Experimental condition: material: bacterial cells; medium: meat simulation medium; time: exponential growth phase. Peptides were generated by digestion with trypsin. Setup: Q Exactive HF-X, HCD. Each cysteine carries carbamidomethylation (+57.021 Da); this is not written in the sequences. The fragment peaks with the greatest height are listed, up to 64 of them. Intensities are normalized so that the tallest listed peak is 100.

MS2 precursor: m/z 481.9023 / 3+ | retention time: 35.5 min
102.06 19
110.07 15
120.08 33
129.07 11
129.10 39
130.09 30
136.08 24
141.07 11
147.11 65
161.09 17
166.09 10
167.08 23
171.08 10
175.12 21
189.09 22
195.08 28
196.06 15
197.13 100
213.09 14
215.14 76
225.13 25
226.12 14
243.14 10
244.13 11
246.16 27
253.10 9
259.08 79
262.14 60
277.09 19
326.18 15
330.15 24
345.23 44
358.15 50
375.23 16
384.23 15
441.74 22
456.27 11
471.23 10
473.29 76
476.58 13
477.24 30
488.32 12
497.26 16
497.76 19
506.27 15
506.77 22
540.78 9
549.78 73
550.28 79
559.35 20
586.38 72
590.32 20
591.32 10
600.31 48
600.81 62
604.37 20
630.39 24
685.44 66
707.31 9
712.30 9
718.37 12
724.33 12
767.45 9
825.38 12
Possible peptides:
1. YDKDGAGFLSNEK | highly likely
Chemical formula: C63H94N16O23 | Matched intensity: 13% | Bond coverage: 4 of 12 | Source protein: Cellulose biosynthesis cyclic di-GMP-binding regulatory protein BcsB (RAK27_11115, A0AAW9K010) | Position in protein: 552-564 | Observed mass: 1442.685 Da | Order taken from the database: Y1-G7, S10-E12
Peak assignments:
102.06: imm(E)
120.08: imm(F)
130.09: y1-NH3
136.08: imm(Y)
147.11: y1
253.10: b4-NH3++
477.24: y4
590.32: y5
707.31: b7